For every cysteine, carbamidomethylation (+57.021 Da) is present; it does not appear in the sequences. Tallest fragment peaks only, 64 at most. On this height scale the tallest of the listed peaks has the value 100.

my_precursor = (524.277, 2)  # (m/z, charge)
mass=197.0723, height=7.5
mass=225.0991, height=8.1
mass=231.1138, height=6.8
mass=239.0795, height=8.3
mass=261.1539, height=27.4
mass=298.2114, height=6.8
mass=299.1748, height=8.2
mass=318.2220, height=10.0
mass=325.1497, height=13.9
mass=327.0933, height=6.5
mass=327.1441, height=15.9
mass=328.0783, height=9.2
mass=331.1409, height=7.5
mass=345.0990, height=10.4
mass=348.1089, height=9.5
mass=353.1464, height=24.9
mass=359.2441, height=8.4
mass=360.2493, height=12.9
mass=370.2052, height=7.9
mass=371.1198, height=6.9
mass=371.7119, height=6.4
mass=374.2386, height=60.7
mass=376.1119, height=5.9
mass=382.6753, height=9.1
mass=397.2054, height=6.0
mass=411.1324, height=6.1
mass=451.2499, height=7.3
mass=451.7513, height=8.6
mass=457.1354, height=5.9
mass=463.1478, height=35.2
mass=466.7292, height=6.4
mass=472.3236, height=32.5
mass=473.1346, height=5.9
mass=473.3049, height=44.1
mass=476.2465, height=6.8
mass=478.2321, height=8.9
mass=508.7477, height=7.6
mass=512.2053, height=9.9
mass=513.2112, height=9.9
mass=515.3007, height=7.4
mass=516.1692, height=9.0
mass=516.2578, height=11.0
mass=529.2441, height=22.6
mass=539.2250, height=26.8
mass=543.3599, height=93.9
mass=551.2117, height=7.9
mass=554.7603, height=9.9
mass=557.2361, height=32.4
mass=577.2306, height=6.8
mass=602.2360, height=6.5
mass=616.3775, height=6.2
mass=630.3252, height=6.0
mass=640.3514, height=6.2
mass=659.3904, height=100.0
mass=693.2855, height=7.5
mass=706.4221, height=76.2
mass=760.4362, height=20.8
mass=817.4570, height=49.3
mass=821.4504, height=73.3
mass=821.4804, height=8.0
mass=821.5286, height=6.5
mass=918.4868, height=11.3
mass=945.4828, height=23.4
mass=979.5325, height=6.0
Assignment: ETGTWVLNK
Confidence: 99%
Modifications: none
Elemental formula: C47H74N12O15
Monoisotopic mass: 1046.5397 Da
Bonds covered: 7 of 8
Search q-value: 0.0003
Protein match: 2-nitropropane dioxygenase family protein (CCNA_01641, A0A0H3C7X3)
Position in protein: 216-224
Observed mass: 1046.539 Da
Residues the ladder does not order: N8-K9
Fragment ions: 261.1539 [y2], 374.2386 [y3], 473.3049 [y4], 659.3904 [y5], 760.4362 [y6], 817.4570 [y7], 918.4868 [y8], 371.7119 [y6-H2O²⁺], 451.2499 [y8-NH3²⁺], 557.2361 [b5-H2O]

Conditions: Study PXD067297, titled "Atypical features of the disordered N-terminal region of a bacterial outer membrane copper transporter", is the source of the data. Sample species: Caulobacter vibrioides NA1000. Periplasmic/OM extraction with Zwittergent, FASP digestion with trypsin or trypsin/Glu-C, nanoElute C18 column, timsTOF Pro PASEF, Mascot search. The sample: strain: NA1000; medium: PYE. Digested with trypsin. The instrument was timsTOF Pro.